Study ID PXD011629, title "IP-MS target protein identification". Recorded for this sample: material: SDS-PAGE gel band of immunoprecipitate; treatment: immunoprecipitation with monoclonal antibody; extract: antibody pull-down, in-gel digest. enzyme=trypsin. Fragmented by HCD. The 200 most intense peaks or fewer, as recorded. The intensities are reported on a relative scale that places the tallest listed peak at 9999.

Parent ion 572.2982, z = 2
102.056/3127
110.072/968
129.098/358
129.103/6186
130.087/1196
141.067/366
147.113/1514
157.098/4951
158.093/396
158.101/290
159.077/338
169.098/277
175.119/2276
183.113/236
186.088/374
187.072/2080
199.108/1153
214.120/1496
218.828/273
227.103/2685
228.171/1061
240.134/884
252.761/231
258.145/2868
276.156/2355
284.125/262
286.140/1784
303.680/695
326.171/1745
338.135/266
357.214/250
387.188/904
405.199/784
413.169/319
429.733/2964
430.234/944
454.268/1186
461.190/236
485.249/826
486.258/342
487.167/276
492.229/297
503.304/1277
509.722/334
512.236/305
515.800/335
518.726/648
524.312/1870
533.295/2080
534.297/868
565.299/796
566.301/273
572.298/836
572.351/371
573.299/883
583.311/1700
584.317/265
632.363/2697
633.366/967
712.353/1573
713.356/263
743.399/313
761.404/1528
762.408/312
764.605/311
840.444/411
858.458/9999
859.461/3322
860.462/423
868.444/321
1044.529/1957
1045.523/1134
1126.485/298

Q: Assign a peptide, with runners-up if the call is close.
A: VGEPEVKEEK
How sure: confident

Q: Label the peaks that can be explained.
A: 102.056 Imm-E, 129.103 a2, 130.087 y1-17, 147.113 y1, 157.098 b2, 158.101 b2 iso1, 159.077 int(GE-28), 187.072 int(GE), 199.108 int(EP-28), 227.103 int(EP), 228.171 int(VK), 258.145 a3, 276.156 y2, 284.125 int(GEP), 286.140 b3, 326.171 int(PEV), 357.214 int(EVK), 387.188 y3-18, 405.199 y3, 413.169 int(GEPE), 429.733 y7^2, 430.234 y7^2 iso1, 454.268 int(PEVK), 485.249 y8-18^2, 486.258 int(EVKE), 512.236 b5, 533.295 y4, 534.297 y4 iso1, 572.298 precursor^2, 583.311 int(PEVKE), 584.317 int(PEVKE) iso1, 632.363 y5, 633.366 y5 iso1, 712.353 int(PEVKEE), 713.356 int(PEVKEE) iso1, 743.399 y6-18, 761.404 y6, 762.408 y6 iso1, 840.444 y7-18, 858.458 y7, 859.461 y7 iso1, 860.462 y7 iso2, 868.444 b8, 1044.529 y9, 1045.523 y9 iso1

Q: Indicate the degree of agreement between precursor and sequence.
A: Calculated m/z: 572.2982; error: -0.1 ppm.

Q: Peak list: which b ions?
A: b2, b3, b5 and b8.

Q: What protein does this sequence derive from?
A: Box C/D snoRNA protein 1 (ZNHIT6, Q9NWK9, Homo sapiens), residues 132 to 141.